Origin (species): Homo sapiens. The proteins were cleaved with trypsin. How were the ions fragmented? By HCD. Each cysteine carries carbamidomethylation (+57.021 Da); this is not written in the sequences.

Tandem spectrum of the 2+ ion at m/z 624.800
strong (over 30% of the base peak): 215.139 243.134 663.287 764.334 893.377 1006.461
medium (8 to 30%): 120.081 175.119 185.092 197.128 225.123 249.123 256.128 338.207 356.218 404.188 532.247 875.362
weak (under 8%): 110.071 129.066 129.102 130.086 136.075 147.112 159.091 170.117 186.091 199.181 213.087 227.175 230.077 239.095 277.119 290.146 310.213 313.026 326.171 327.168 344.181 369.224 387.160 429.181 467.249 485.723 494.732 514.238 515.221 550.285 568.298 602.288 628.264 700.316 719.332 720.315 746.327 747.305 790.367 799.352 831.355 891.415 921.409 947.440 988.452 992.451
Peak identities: 175.119 y1; 290.146 y2; 404.188 y3; 532.247 y4; 663.287 y5; 764.334 y6; 893.377 y7; 1006.461 y8; 243.134 b2; 356.218 b3; 387.160 y3-NH3; 514.238 y4-H2O; 515.221 y4-NH3; 746.327 y6-H2O; 747.305 y6-NH3; 875.362 y7-H2O; 988.452 y8-H2O; 494.732 y8-H2O(2+); 225.123 b2-H2O; 338.207 b3-H2O; 467.249 b4-H2O; 568.298 b5-H2O; 700.316 b6-NH3; 215.139 a2; 199.181 internal IL-CO; 227.175 internal IL; 230.077 internal ND; 326.171 internal LET-H2O; 344.181 internal LET
Suggested sequence: Q[Deamidated]ILETMQNDR (99%)
Mods: deamidation on Q1; Monoisotopic mass: 1247.5816 Da; Matched intensity: 77%; Backbone bonds with an ion: 8 of 9; Protein match: Golgin subfamily A member 2 (GOLGA2, Q08379); Measured neutral mass: 1247.585 Da; Order not fixed by the main ion series: Q1-I2